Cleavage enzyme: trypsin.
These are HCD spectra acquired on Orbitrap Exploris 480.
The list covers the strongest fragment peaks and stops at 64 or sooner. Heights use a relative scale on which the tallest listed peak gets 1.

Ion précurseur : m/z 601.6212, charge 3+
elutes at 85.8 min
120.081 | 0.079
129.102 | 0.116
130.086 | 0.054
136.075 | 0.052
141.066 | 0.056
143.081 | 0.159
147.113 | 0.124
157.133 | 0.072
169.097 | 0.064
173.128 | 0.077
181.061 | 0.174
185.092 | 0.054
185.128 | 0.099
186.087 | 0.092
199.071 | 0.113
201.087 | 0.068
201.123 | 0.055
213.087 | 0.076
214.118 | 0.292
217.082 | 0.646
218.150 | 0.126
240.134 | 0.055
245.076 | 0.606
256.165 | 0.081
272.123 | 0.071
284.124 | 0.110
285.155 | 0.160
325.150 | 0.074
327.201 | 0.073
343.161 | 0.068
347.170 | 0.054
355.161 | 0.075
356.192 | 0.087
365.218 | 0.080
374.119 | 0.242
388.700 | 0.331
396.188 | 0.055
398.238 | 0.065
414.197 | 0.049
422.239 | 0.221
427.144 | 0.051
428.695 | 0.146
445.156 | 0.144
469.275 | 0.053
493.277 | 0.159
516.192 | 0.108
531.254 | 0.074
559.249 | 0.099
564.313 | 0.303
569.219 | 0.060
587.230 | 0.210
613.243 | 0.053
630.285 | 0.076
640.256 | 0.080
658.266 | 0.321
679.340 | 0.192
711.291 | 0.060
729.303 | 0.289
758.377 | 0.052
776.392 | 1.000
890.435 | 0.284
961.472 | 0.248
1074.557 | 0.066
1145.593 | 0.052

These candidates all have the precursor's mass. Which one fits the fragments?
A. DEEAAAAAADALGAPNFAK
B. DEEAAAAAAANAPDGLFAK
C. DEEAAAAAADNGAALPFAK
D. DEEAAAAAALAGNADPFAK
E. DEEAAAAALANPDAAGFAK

(E)
Matched ions (b and y): 13 for A, 12 for B, 12 for C, 13 for D and 20 for E.

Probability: 99%
Peak labels:
- y8+, 776.392
- a2+, 217.082
- b2+, 245.076
- y8++, 388.700
- b7+, 658.266
- y6+, 564.313
- int. AAA, 214.118
- b8+, 729.303
- y9+, 890.435
- y10+, 961.472
- b3+, 374.119
- y4+, 422.239
- b6+, 587.230
- y7+, 679.340
- int. AAAA, 285.155
- int. AA, 143.081
- y5+, 493.277
- b4+, 445.156
- y2+, 218.150
- y1+, 147.113
- y1-H2O+, 129.102
- int. PDA, 284.124
- b5+, 516.192
- int. AL, 185.128
- int. PDAAGF, 559.249
- int. AN, 186.087
- int. AAL, 256.165
- y3+, 365.218
- b7-H2O+, 640.256
- F immonium, 120.081
- int. PD, 213.087
- int. PDAA, 355.161
- int. AAAL, 327.201
- int. AL-CO, 157.133
- int. EAA, 272.123
- int. EA, 201.087
- int. EAAA, 343.161
- y11+, 1074.557
- b8-H2O+, 711.291
- b6-H2O+, 569.219
- y2-NH3+, 201.123
- int. AAGF, 347.170
- y1-NH3+, 130.086
- int. PD-CO, 185.092
- y12+, 1145.593
- y8-H2O+, 758.377
- b4-H2O+, 427.144